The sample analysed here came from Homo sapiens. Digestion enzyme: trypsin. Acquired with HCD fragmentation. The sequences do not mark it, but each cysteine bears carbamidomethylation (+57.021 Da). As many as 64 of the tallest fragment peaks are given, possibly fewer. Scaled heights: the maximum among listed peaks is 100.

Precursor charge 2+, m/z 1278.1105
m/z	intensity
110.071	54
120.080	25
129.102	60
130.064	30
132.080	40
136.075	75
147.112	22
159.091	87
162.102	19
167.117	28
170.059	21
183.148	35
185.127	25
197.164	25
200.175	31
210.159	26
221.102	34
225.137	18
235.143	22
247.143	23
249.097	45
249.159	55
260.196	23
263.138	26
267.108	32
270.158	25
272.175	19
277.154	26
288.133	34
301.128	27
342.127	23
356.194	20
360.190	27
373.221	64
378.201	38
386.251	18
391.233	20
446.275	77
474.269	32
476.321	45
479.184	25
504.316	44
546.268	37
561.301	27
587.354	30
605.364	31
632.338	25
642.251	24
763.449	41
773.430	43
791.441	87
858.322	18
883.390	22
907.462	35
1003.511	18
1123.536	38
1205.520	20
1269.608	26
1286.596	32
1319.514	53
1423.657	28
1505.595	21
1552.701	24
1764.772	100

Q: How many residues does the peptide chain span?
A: Number of residues: 20.

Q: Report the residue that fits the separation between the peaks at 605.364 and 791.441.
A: They sit 186.077 apart, and that matches tryptophan (W) (residue mass 186.079).

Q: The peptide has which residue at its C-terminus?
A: Lysine, i.e. K.

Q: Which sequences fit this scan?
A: KVYITWPDEHYSEFQADWLK
Conf.: 99%
Competing matches: none close

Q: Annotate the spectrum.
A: [(110.071, "Imm-H"), (120.080, "Imm-F"), (129.102, "y1-H2O"), (136.075, "Imm-Y"), (147.112, "y1"), (159.091, "Imm-W"), (200.175, "a2"), (210.159, "b2-H2O"), (235.143, "internal VY-CO"), (249.097, "internal EH-H2O"), (249.159, "internal YI-CO"), (260.196, "y2"), (263.138, "internal VY"), (267.108, "internal EH"), (277.154, "internal YI"), (288.133, "internal TW"), (301.128, "internal HY"), (342.127, "internal PDE"), (360.190, "internal YIT-H2O"), (373.221, "b3-H2O"), (378.201, "internal YIT"), (391.233, "b3"), (446.275, "y3"), (476.321, "a4"), (479.184, "internal PDEH"), (504.316, "b4"), (561.301, "y4"), (587.354, "b5-H2O"), (605.364, "b5"), (632.338, "y5"), (642.251, "internal PDEHY"), (763.449, "a6"), (773.430, "b6-H2O"), (791.441, "b6"), (907.462, "y7"), (1003.511, "b8"), (1123.536, "y9"), (1286.596, "y10"), (1423.657, "y11"), (1552.701, "y12"), (1764.772, "y14")]